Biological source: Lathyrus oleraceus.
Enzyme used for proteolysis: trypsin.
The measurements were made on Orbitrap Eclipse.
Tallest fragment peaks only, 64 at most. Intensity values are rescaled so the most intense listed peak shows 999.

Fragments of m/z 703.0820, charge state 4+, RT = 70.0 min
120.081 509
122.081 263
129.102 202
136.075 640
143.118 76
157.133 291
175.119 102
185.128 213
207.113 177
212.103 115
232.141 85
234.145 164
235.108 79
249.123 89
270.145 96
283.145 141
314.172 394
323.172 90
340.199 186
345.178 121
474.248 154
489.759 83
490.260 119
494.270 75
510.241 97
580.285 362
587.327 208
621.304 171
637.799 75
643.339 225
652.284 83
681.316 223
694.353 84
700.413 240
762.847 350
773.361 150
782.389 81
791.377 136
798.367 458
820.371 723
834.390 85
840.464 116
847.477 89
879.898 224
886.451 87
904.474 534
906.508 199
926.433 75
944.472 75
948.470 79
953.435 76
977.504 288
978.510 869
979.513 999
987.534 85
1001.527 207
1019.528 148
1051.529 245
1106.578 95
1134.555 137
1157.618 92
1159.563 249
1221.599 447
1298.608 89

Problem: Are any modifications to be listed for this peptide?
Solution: Yes. Modification entry: oxidation on M4.

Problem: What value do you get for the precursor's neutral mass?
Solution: By the relation M = (m/z − 1.00728) × 4, M is 2808.299 Da.

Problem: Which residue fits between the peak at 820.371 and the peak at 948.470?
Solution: Gap 128.099: lysine (K), residue mass 128.095.

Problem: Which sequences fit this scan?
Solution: {"SKFM[Oxidation]PPSIFYAYSDPNKPASSDESK": "99%"}

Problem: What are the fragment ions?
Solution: 120.081 -> immonium F, 129.102 -> y(1)-H2O, 136.075 -> immonium Y, 207.113 -> int. YA-CO, 212.103 -> int. PN, 234.145 -> y(2), 235.108 -> int. YA, 340.199 -> int. PNK, 345.178 -> y(3)-H2O, 510.241 -> b(4), 580.285 -> y(11)²⁺, 637.799 -> y(12)²⁺, 652.284 -> y(6), 681.316 -> y(13)²⁺, 762.847 -> y(14)²⁺, 773.361 -> b(7)-H2O, 791.377 -> b(7), 798.367 -> y(15)²⁺, 820.371 -> y(8), 840.464 -> b(8)-CH4SO, 879.898 -> y(16)²⁺, 886.451 -> b(8)-H2O, 948.470 -> y(9), 953.435 -> y(17)²⁺, 987.534 -> b(9)-CH4SO, 1051.529 -> b(9), 1159.563 -> y(11)